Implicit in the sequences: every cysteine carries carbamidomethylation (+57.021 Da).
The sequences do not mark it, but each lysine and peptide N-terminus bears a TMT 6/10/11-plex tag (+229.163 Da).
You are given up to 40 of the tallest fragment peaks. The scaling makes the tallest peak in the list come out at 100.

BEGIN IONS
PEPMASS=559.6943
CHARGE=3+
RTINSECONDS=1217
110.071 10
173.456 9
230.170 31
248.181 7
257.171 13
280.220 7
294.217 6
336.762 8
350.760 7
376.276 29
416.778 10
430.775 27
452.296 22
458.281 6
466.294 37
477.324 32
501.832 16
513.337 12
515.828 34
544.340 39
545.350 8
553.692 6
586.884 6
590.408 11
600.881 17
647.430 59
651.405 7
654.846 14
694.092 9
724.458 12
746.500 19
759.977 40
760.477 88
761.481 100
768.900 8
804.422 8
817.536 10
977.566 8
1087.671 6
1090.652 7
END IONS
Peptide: KICAVGITK [99%]
Monoisotopic mass: 1676.0627 Da
Precursor mass error: -1.0 ppm
Matched intensity: 49%
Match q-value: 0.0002
Protein's organism: Homo sapiens
Precursor neutral mass: 1676.061 Da
Residues the ladder does not order: none
Peaks accounted for: 230.170 [tag ion]; 294.217 [b1++]; 350.760 [b2++]; 376.276 [y1]; 430.775 [b3++]; 466.294 [b4++]; 477.324 [y2]; 515.828 [b5++]; 544.340 [b6++]; 553.692 [parent-H2O+++]; 590.408 [y3]; 600.881 [b7++]; 647.430 [y4]; 651.405 [b8++]; 746.500 [y5]; 817.536 [y6]; 977.566 [y7]; 1087.671 [b6]; 1090.652 [y8]

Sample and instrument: The sample was prepared from Homo sapiens. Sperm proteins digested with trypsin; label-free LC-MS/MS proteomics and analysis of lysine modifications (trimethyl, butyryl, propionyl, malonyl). Experimental condition: material: sperm from semen; clinical group: normal. Proteolytic enzyme: trypsin. Acquired on Orbitrap Fusion with HCD.